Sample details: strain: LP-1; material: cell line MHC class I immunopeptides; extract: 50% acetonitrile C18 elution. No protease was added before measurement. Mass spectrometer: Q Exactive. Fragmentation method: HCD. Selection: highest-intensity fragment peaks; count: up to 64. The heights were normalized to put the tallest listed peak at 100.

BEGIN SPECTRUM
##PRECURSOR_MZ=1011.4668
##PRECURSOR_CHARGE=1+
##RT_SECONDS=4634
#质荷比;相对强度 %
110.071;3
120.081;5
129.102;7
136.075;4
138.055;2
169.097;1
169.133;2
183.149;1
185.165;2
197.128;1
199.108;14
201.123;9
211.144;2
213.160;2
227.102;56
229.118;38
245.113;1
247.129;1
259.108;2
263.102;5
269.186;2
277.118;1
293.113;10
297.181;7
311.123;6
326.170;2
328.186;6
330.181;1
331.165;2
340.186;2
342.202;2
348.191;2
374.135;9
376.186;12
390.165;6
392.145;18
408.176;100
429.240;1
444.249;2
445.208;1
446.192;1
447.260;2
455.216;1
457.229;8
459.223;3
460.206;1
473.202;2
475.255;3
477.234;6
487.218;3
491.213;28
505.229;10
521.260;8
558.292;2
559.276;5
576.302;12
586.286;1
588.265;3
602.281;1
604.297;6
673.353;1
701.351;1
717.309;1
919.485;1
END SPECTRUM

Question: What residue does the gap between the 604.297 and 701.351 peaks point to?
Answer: The gap comes to 97.054. The residue that fits is proline (P), residue mass 97.053.

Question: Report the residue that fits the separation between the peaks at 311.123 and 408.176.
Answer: That is a gap of 97.053, so it matches proline (P) (residue mass 97.053).

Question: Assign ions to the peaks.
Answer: 120.081: immonium F | 136.075: immonium Y | 183.149: internal LP-CO | 199.108: internal PE-CO | 201.123: a2 | 211.144: internal LP | 227.102: internal PE | 229.118: b2 | 259.108: internal EF-H2O | 263.102: internal FD | 277.118: internal EF | 293.113: y2-H2O | 311.123: y2 | 326.170: internal DLP | 340.186: internal LPE | 348.191: a3 | 374.135: internal EFD-H2O | 376.186: b3 | 390.165: y3-H2O | 392.145: internal EFD | 408.176: y3 | 455.216: internal DLPE | 473.202: b4-H2O | 491.213: b4 | 505.229: internal EFDL | 521.260: y4 | 576.302: a5 | 586.286: b5-H2O | 604.297: b5 | 673.353: a6 | 701.351: b6

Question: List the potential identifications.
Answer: VEFDLPEY
ID confidence: 99%
Lower-ranked matches: none found

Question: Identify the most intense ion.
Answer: m/z 408.176 represents y3, namely the last 3 residues (PEY), charge 1+.